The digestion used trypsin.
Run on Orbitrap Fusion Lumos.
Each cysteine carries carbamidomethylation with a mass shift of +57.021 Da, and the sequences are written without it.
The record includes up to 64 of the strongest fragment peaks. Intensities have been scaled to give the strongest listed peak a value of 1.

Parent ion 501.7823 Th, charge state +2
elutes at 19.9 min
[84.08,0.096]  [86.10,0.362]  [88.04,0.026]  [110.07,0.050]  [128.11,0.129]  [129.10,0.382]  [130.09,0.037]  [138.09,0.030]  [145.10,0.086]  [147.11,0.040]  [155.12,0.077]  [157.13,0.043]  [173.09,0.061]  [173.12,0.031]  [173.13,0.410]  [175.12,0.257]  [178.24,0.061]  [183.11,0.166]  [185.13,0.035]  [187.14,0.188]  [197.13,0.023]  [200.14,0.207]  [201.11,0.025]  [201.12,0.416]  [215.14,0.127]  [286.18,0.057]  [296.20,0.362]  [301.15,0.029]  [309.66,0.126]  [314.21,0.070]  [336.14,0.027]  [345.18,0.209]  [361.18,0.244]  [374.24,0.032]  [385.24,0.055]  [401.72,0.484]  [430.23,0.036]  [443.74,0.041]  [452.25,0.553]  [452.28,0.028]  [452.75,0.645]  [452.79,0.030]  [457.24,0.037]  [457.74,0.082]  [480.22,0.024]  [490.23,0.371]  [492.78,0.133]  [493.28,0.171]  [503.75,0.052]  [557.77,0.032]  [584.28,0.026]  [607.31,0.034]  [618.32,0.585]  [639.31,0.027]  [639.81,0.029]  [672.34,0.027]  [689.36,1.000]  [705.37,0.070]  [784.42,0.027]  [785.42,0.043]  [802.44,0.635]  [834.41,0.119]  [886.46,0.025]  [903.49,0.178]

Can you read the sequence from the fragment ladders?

With m/z 501.7823 and charge 2+, the precursor has a neutral mass of 1001.550 Da.

y ions in order from the C-terminus, measured from water plus a proton (19.018):
y1 175.12: +156.10 = R
y? 361.18: +186.06 = maybe W, or A + D, or E + G; order not shown
y? 490.23: +129.05 = E
y? 618.32: +128.09 = K
y? 689.36: +71.04 = A
y? 802.44: +113.08 = L/I
y? 903.49: +101.05 = T
From the final y ion to the full peptide (MH+): 99.07 = V

b ions: N-terminus first, starting mass one proton (1.007):
b2 201.12: +200.11 = maybe L/I + S, or T + V; order not shown
b3 314.21: +113.09 = L/I
b4 385.24: +71.03 = A

That gives VTLAKE{186.06}R; these steps do not settle the rest. L is written for L/I.

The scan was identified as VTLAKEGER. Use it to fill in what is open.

186.06: GE, 186.064 by calculation
The whole peptide comes to 1001.551 Da, against 1001.550 measured.

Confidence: 99%
Labelled peaks: 689.36 y6, 802.44 y7, 618.32 y5, 452.25 y8++, 401.72 y7++, 201.12 b2, 173.13 a2, 490.23 y4, 86.10 imm L/I, 296.20 b3-H2O, 175.12 y1, 361.18 y3, 345.18 y6++, 200.14 int(AK), 187.14 int(TL-CO), 903.49 y8, 183.11 b2-H2O, 492.78 p-H2O++, 215.14 int(TL), 309.66 y5++, 84.08 imm K-NH3, 314.21 b3, 286.18 int(TLA), 385.24 b4, 785.42 y7-NH3, 157.13 int(LA-CO), 185.13 int(LA), 301.15 y5-NH3++, 886.46 y8-NH3, 197.13 int(TL-H2O)